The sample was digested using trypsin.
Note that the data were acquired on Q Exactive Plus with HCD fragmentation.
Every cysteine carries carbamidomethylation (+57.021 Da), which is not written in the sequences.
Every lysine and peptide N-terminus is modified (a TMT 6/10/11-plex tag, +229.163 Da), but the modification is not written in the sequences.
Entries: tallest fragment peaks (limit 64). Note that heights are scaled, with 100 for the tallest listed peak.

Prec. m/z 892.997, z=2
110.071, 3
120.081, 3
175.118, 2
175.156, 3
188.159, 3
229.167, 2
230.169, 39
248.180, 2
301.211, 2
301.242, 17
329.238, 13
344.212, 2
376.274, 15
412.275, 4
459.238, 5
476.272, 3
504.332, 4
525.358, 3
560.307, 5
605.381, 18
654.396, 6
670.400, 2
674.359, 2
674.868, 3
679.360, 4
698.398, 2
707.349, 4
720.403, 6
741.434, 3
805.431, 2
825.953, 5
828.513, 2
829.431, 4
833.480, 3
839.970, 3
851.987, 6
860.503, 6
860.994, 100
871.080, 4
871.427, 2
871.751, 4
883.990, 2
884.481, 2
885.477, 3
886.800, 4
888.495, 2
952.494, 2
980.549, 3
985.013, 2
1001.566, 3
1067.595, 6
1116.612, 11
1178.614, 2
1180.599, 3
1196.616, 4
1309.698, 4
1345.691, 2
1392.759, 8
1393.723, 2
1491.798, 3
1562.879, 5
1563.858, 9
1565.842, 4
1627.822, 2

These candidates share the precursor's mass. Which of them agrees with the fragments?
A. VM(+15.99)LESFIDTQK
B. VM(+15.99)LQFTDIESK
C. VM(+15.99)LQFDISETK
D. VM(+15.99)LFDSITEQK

A, sequence VM(+15.99)LESFIDTQK.

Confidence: 0.99
Peak identities: 120.081 = Imm-F; 230.169 = intact tag; 301.242 = a1+; 329.238 = b1+; 376.274 = y1+; 412.275 = b2-CH4SO+; 476.272 = b2+; 504.332 = y2+; 525.358 = b3-CH4SO+; 605.381 = y3+; 654.396 = b4-CH4SO+; 720.403 = y4+; 741.434 = b5-CH4SO+; 805.431 = b5+; 833.480 = y5+; 860.994 = parent-CH4SO++; 883.990 = parent-H2O++; 884.481 = parent-NH3++; 888.495 = b6-CH4SO+; 952.494 = b6+; 980.549 = y6+; 1067.595 = y7+; 1116.612 = b8-CH4SO+; 1178.614 = y8-H2O+; 1180.599 = b8+; 1196.616 = y8+; 1309.698 = y9+